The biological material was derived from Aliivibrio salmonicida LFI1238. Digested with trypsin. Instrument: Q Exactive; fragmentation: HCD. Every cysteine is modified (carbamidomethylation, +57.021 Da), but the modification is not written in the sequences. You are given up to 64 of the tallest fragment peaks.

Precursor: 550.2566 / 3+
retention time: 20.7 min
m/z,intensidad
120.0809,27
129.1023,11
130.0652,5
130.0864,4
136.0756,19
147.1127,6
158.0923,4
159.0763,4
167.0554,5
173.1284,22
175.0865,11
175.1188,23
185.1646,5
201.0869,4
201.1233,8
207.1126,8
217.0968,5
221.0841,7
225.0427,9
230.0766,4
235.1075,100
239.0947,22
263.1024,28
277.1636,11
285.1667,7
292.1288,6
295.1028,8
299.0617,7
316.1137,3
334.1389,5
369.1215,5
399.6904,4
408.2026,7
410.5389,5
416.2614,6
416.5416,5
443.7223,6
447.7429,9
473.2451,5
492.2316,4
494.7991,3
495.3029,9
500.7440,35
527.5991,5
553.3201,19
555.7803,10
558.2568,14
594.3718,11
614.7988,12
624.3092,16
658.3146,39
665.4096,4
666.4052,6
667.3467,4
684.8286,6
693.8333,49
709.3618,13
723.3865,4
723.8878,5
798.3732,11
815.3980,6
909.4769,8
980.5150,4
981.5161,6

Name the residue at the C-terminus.
Arginine, i.e. R.

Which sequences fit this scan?
DFASIDNAPEERER [99%]

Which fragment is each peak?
[(235.1075, "a2"), (693.8333, "y12++"), (658.3146, "y11++"), (500.7440, "y8++"), (263.1024, "b2"), (120.0809, "imm. F"), (175.1188, "y1"), (173.1284, "internal SI-CO"), (558.2568, "y9++"), (614.7988, "y10++"), (798.3732, "y6-NH3"), (201.1233, "internal SI"), (408.2026, "y6++"), (815.3980, "y6"), (684.8286, "y12-H2O++"), (443.7223, "y7++"), (334.1389, "b3"), (230.0766, "internal DN"), (158.0923, "y1-NH3"), (399.6904, "y6-NH3++"), (159.0763, "internal AS"), (492.2316, "y8-NH3++")]
Further peaks fit a co-eluting peptide: RQPLVAEDAIHQIR (3+, m/z 549.31): b2 285.1667, y3 416.2614, b4 495.3029, y4 553.3201, b5 594.3718, b6 665.4096, y5 666.4052, b8 909.4769, b9 980.5150, y8 981.5161